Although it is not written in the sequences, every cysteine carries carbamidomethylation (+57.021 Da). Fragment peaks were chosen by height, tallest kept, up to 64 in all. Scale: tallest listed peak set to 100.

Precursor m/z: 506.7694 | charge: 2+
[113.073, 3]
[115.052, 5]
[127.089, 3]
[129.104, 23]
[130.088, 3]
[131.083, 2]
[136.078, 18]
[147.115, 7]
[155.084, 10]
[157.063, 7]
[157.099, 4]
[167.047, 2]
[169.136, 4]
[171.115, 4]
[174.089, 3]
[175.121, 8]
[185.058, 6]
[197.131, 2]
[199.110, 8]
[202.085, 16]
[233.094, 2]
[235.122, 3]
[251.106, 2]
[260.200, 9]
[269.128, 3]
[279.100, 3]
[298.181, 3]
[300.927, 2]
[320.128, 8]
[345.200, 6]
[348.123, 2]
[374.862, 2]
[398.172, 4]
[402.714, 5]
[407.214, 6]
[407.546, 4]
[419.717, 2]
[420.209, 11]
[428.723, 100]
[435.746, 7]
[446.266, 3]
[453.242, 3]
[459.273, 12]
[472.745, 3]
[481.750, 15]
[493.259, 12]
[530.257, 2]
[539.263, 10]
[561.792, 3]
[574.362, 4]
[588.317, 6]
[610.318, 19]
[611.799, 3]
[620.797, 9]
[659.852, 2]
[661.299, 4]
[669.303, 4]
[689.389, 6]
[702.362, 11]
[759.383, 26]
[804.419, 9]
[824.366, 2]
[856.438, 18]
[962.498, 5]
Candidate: GVPGNEGQVR
Probability: 0.99
Precursor mass error: +14.3 ppm | Explained intensity: 48% | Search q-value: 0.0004 | Protein match: M42 family metallopeptidase (RAK27_07355, A0AAW9JV50)
Assigned peaks: 127.09 internal PG-CO, 129.10 a2, 155.08 internal PG, 157.10 b2, 169.14 internal VP-CO, 175.12 y1, 197.13 internal VP, 269.13 internal PGN, 398.17 internal PGNE, 419.72 y8-H2O²⁺, 420.21 y8-NH3²⁺, 428.72 y8²⁺, 459.27 y4, 588.32 y5, 702.36 y6, 759.38 y7, 856.44 y8

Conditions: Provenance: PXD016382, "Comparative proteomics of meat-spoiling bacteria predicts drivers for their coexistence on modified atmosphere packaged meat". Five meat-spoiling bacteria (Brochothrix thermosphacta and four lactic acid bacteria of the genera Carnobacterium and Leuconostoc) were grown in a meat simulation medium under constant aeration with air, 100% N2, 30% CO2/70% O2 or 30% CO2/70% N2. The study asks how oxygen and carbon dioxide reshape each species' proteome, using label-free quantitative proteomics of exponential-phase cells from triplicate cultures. Sample details: material: bacterial cells; medium: meat simulation medium; time: exponential growth phase. The proteins underwent trypsin digestion. Recorded with HCD fragmentation (instrument: Q Exactive HF-X).